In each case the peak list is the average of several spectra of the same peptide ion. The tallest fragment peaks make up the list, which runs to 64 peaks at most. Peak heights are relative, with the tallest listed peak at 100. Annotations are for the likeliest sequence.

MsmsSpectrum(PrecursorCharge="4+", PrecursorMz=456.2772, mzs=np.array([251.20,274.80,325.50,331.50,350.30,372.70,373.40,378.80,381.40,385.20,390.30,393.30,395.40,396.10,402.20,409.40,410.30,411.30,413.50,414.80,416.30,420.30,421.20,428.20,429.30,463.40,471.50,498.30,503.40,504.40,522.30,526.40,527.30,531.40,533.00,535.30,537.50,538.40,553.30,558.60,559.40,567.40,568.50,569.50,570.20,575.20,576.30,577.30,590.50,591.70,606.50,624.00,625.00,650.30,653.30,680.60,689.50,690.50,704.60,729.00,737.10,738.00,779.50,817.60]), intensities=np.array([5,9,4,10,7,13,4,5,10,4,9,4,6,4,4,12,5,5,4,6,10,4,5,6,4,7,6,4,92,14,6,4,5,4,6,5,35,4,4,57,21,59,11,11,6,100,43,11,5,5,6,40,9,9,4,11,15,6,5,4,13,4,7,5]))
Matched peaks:
393.30 y3 +M[Oxidation]VK
650.30 y5 +KE
779.50 y6 +E
390.30 y6 2+
503.40 y8 2+ +LI
567.40 y9 2+ +Q
624.00 y10 2+ +I
416.30 y10 3+
680.60 y11 2+ +L
737.10 y12 2+ +I
537.50 y13 3+ +H
575.20 y14 3+ +I
350.30 b3 +VIH
463.40 b4 +I
689.50 b6 +LI
817.60 b7 +Q
409.40 b7 2+
690.50 b6 iso1
Interpretation: VIHILIQLIEKEM[Oxidation]VK (very strong, 99%)
Chemical formula: C84H148N20O22S
Calculated mass: 1821.0798 Da
Matched intensity: 53%
Order taken from the database: K11-E12, M13-K15

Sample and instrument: The sample is from Escherichia coli. Ions fragmented via CID. Low-resolution MS/MS; allow 0.5 m/z on fragment masses.